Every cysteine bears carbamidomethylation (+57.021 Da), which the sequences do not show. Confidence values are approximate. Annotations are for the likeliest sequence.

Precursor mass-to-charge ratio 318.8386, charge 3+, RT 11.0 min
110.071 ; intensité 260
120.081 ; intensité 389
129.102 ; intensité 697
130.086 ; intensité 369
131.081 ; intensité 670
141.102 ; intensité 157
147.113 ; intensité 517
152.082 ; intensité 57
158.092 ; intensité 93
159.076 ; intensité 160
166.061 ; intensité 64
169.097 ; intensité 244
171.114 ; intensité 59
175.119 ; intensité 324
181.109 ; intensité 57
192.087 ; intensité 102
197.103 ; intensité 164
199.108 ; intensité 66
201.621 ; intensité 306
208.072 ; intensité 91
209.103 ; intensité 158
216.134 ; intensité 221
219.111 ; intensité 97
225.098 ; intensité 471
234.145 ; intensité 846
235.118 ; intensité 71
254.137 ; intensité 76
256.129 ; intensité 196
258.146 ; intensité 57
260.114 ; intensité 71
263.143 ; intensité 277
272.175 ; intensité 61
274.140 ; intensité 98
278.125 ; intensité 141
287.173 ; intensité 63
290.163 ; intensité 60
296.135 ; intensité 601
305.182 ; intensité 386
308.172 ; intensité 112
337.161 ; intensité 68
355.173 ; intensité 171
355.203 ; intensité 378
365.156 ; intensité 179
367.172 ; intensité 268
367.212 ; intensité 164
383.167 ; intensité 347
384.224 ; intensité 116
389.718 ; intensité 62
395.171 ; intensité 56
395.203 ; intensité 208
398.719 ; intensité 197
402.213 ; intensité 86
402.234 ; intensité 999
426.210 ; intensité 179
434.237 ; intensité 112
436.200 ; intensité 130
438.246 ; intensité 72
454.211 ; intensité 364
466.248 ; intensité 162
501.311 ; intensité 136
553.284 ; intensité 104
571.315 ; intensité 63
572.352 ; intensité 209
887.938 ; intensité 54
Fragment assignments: y4 = 402.234, y2 = 234.145, y1-H2O = 129.102, a2 = 131.081, int ASH = 296.135, y1 = 147.113, int SH = 225.098, y3 = 305.182, y7^2 = 355.203, y1-NH3 = 130.086, b4 = 383.167, y4^2 = 201.621, int ASHA = 367.172, imm. H = 110.071, int PA = 169.097, y2-H2O = 216.134, int SHAV = 395.203, y8^2 = 398.719, int PAS = 256.129, b4-H2O = 365.156, a4 = 355.173, int SH-CO = 197.103, b2 = 159.076, int HA = 209.103, int PA-CO = 141.102, int ASH-H2O = 278.125, y4-H2O = 384.224, int HAV = 308.172, y9^2 = 434.237, b4^2 = 192.087, y3-H2O = 287.173, y8-H2O^2 = 389.718, int AV = 171.114, int HA-CO = 181.109
Interpretation: SASHAVPASK (99%)
Modified residues: none
Formula: C40H67N13O14
Monoisotopic mass: 953.4930 Da
Protein's organism: Homo sapiens
Order not shown by the fragments: A5-V6

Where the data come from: The sample was obtained from Homo sapiens. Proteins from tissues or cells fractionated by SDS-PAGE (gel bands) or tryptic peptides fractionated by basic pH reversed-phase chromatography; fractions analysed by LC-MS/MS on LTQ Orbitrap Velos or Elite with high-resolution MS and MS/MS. The digest was prepared with trypsin. Dissociation method: HCD.